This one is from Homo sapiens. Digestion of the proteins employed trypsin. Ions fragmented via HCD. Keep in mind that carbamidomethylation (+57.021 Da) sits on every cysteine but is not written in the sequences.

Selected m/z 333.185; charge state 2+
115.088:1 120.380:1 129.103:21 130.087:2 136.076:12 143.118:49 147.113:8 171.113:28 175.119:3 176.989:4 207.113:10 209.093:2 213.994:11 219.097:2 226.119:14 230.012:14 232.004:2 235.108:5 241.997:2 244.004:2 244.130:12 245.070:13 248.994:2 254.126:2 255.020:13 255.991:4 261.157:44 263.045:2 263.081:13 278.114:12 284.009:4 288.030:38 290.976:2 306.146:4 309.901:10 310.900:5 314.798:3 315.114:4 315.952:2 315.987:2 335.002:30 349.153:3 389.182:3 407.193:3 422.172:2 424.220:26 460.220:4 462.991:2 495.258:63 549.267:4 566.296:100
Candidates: {"VAAYNK": 0.85, "VAAYGGK": 0.10}
Formula: C30H48N8O9 | Theoretical neutral mass: 664.3544 Da | Cleavages seen: 5 of 5 | Order taken from the database: none
Interpreted peaks under the best match:
| m/z | ion |
|---|---|
| 566.296 | y5 |
| 495.258 | y4 |
| 143.118 | a2 |
| 261.157 | y2 |
| 171.113 | b2 |
| 424.220 | y3 |
| 129.103 | y1-18 |
| 244.130 | y2-17 |
| 136.076 | imm Y |
| 278.114 | internal YN |
| 207.113 | internal AY-28 |
| 147.113 | y1 |
| 235.108 | internal AY |
| 306.146 | internal AAY |
| 549.267 | y5-17 |
| 407.193 | y3-17 |
| 349.153 | internal AYN |
| 130.087 | y1-17 |